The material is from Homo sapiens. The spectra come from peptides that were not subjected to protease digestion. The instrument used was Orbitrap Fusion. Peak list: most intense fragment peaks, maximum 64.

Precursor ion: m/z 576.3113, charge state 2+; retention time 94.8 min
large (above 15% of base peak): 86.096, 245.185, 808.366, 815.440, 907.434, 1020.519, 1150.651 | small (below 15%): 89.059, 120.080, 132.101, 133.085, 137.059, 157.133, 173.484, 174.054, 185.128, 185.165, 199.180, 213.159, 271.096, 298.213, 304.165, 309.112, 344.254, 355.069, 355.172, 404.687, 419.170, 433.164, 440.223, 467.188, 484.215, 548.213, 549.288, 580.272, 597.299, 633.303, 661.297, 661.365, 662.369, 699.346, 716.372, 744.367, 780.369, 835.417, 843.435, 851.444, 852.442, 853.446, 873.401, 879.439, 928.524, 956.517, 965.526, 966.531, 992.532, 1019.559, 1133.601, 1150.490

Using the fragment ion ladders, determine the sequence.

The precursor appears at m/z 576.3113 with charge 2+; its neutral mass is 1150.608 Da.

We read the y series from the C-terminus, starting from water plus a proton (19.018):
y1 132.101: +113.083 = L/I
y2 245.185: +113.084 = L/I
y3 344.254: +99.069 = V
Last y ion to MH+: 807.36 = a stretch of undetermined residues

b ladder, read from the N-terminal end, beginning with a proton (1.007):
b? 419.170: +418.163 = a stretch of undetermined residues
b? 548.213: +129.043 = E
b? 661.297: +113.084 = L/I
b? 808.366: +147.069 = F
b? 907.434: +99.068 = V
b? 1020.519: +113.085 = L/I
Difference between MH+ less water and the last b ion: 113.09 = L/I

Combined: [418.163 Da]ELFVLL. These steps give only the mass of each gap. L = Leu or Ile.

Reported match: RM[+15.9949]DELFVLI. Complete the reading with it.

418.163 Da is RM[+15.9949]D, whose residues add up to 418.163.
Its calculated mass is 1150.606 Da, and the precursor gives 1150.608.

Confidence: firm, 99%
Assignments: 907.43 b_7 | 1020.52 b_8 | 808.37 b_6 | 86.10 immonium L/I | 245.19 y_2 | 661.30 b_5 | 744.37 b_6-CH4SO | 843.44 b_7-CH4SO | 879.44 a_7 | 120.08 immonium F | 780.37 a_6 | 132.10 y_1 | 355.17 b_3-CH4SO | 548.21 b_4 | 484.22 b_4-CH4SO | 597.30 b_5-CH4SO | 956.52 b_8-CH4SO | 213.16 internal VL | 404.69 b_6++ | 344.25 y_3 | 185.17 internal VL-CO | 419.17 b_3 | 633.30 a_5